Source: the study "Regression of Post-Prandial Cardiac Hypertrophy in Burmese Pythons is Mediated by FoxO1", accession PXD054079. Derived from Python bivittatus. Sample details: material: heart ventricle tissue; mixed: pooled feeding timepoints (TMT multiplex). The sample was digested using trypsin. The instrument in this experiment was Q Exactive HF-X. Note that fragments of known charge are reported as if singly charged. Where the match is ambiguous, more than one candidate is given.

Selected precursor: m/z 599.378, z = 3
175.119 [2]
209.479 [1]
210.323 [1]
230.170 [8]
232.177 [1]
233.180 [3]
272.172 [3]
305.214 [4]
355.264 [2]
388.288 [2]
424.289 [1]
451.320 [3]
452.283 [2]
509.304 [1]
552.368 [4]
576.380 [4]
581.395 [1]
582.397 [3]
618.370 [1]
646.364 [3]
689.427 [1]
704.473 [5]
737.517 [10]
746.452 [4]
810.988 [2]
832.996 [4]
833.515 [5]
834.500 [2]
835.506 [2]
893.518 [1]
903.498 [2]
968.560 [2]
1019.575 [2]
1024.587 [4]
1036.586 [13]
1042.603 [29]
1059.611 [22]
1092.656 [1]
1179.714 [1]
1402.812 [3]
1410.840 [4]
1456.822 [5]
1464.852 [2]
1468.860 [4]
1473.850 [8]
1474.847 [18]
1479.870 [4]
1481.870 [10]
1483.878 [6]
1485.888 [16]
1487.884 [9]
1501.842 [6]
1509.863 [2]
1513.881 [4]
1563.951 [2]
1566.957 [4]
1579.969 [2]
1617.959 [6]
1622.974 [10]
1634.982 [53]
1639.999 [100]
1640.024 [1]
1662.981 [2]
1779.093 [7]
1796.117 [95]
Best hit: [+304.2071]-K[+304.2071]PEEK[+304.2071]PR, 90%
Modified residues: a TMTpro tag on the N-terminus, a TMTpro tag on K1 and a TMTpro tag on K5
Elemental formula: C62[13C]21H141N15[15N]6O21
Calculated monoisotopic mass: 1795.1138 Da
Cleavages seen: 5 of 6
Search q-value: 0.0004
Protein match: Calnexin (CANX, A0A9F5N0B8)
Residues: 556-562
Stretches of unproven order: P2-E3
Matched peaks: y1 175.12, y2 272.17, cleaved tag 305.21, y3 704.47, b1 737.52, y4 833.52, y6 1059.61, b4 1092.66, p 1796.12